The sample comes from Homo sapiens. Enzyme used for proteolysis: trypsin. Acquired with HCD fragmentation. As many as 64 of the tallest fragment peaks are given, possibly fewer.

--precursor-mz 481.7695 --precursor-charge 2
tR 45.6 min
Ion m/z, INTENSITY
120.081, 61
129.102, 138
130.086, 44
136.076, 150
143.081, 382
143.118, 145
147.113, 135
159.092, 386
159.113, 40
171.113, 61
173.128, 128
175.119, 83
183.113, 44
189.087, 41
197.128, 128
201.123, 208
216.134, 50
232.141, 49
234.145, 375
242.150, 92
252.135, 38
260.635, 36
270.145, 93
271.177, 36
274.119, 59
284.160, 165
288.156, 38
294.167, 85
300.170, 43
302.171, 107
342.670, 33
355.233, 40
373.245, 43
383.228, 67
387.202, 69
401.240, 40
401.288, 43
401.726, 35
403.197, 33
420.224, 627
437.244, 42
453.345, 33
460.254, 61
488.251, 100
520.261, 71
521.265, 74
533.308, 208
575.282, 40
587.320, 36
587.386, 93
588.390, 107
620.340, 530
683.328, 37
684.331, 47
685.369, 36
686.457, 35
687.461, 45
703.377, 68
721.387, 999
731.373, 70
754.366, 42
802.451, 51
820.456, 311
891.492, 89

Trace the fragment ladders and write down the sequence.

Precursor m/z 481.7695, charge 2+, neutral mass 961.524 Da.

y ladder (C-terminus first), start = water + proton (19.018):
y1 147.113: +128.095 = K
y2 234.145: +87.032 = S
y3 420.224: +186.079 = W
y4 533.308: +113.084 = L/I
y5 620.340: +87.032 = S
y6 721.387: +101.047 = T
y7 820.456: +99.069 = V
y8 891.492: +71.036 = A
What is left from the last y ion to MH+: 71.04 = A

b ions, from the N-terminus, starting at a proton (1.007):
b2 143.081: +142.074 = maybe A + A
b3 242.150: +99.069 = V

AAVTSLWSK matches; calculated mass 961.523 Da. The ladders do not distinguish L from I.

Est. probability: 99%
Matched peaks:
- 721.387: y6
- 420.224: y3
- 620.340: y5
- 159.092: immonium W
- 143.081: b2
- 234.145: y2
- 820.456: y7
- 201.123: int(VT)
- 533.308: y4
- 284.160: int(TSL-H2O)
- 143.118: int(AV-CO)
- 129.102: y1-H2O
- 147.113: y1
- 173.128: int(VT-CO)
- 302.171: int(TSL)
- 488.251: int(TSLW)
- 270.145: int(VTS-H2O)
- 242.150: b3
- 891.492: y8
- 387.202: int(SLW)
- 703.377: y6-H2O
- 171.113: int(AV)
- 274.119: int(WS)
- 802.451: y7-H2O
- 216.134: y2-H2O
- 183.113: int(VT-H2O)
- 130.086: y1-NH3
- 300.170: int(LW)
- 437.244: y8-H2O²⁺
- 189.087: int(TS)
- 401.240: int(VTSL)
- 288.156: int(VTS)
- 401.726: y7-H2O²⁺
- 403.197: y3-NH3